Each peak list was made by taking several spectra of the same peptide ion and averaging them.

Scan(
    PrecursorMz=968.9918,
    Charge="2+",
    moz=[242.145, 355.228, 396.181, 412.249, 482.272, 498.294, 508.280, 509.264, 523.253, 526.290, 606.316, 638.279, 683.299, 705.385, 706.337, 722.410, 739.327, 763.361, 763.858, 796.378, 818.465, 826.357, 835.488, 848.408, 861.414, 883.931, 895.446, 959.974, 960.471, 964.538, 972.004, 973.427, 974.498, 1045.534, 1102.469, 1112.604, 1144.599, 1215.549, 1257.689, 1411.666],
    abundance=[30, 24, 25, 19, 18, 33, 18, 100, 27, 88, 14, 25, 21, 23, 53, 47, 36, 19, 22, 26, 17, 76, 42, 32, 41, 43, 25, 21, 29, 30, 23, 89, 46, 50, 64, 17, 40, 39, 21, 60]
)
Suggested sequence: GIALGNPVLEFSTDFNSR
Assignment confidence: 99%
Modified residues: none
Molecular formula: C86H133N23O28
Marked peaks: b(6)-NH3+ = 509.264 | y(8)+ = 973.427 | b(6)+ = 526.290 | y(7)+ = 826.357 | y(9)+ = 1102.469 | y(12)+ = 1411.666 | y(12)++ = 706.337 | b(8)+ = 722.410 | y(16)++ = 883.931 | b(9)+ = 835.488 | y(10)+ = 1215.549 | y(6)+ = 739.327 | a(6)+ = 498.294 | y(15)++ = 848.408 | b(3)+ = 242.145 | b(10)+ = 964.538 | precursor-NH3++ = 960.471 | y(4)+ = 523.253 | y(5)+ = 638.279 | b(4)+ = 355.228 | b(8)-NH3+ = 705.385 | y(13)++ 13C = 763.858 | precursor-H2O++ = 959.974 | b(5)+ = 412.249 | y(13)++ = 763.361 | b(6)-H2O+ = 508.280 | b(9)-NH3+ = 818.465 | b(7)-NH3+ = 606.316

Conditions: Origin (species): Zea mays. Fragmentation was done with CID.